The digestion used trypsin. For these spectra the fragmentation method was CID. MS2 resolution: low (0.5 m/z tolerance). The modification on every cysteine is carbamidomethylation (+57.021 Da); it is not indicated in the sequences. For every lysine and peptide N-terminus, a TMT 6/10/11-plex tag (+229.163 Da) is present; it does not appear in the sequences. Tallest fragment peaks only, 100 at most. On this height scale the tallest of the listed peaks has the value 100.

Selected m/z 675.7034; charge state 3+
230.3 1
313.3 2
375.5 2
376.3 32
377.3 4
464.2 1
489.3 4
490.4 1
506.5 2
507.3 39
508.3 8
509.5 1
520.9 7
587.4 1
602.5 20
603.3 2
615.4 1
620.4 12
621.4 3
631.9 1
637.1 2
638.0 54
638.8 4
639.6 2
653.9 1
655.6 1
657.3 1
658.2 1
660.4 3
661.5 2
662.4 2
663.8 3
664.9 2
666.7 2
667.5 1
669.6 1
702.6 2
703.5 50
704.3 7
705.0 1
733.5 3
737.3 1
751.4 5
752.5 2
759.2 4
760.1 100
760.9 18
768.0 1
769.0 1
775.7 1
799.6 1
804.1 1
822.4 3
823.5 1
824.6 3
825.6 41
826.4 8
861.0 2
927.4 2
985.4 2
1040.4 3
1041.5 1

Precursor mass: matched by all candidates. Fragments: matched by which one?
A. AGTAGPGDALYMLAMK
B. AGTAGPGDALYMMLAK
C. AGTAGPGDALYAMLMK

Choice C (AGTAGPGDALYAMLMK). Matching the b and y ions to the spectrum gives 7 for A, 6 for B and 9 for C.

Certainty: high, 99%
Labelled peaks: 376.3 y1, 377.3 y1 13C, 489.3 y2-H2O, 490.4 y2-H2O 13C, 507.3 y2, 508.3 y2 13C, 520.9 b10++, 602.5 b11++, 620.4 y3, 621.4 y3 13C, 638.0 b12++, 662.4 y10-H2O++, 703.5 b13++, 733.5 y4-H2O, 751.4 y4, 752.5 y4 13C, 760.1 b14++, 822.4 y5, 823.5 y5 13C, 825.6 b15++, 1040.4 b10, 1041.5 b10 13C